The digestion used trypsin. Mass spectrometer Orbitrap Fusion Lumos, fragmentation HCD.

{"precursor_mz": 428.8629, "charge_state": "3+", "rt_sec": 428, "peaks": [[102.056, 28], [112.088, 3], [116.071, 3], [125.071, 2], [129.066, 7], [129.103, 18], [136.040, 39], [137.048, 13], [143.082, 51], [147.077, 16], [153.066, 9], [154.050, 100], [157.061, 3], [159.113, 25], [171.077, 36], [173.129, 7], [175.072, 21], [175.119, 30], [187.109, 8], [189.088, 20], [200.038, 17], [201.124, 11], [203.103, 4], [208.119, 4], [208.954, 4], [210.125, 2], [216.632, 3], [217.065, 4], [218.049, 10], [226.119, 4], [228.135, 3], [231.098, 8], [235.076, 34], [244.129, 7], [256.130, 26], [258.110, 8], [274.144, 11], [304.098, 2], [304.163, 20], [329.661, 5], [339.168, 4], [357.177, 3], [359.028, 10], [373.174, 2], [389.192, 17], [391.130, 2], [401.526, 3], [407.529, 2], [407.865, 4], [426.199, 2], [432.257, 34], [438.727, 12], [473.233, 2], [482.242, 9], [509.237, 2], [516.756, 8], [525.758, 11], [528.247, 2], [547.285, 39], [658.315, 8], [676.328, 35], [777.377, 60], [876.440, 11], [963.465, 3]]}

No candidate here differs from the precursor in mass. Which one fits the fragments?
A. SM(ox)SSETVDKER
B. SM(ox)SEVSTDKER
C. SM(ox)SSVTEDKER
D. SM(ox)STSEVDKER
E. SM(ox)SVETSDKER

C
b and y ions matched to peaks: 12 for A, 10 for B, 15 for C, 10 for D and 10 for E.

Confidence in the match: firm
What each peak is:
102.06 Imm-E
112.09 Imm-R-NH3
171.08 b2-CH4SO
175.12 y1
208.12 y3-NH3++
216.63 y3++
217.07 b2-H2O
235.08 b2
258.11 b3-CH4SO
274.14 y4++
304.10 b3-H2O
304.16 y2
329.66 y5-H2O++
373.17 int(EDK)
389.19 y6++
391.13 b4-H2O
407.53 p-CH4SO+++
432.26 y3
438.73 y7++
473.23 y8-H2O++
482.24 y8++
516.76 y9-H2O++
525.76 y9++
547.29 y4
658.32 y5-H2O
676.33 y5
777.38 y6
876.44 y7
963.47 y8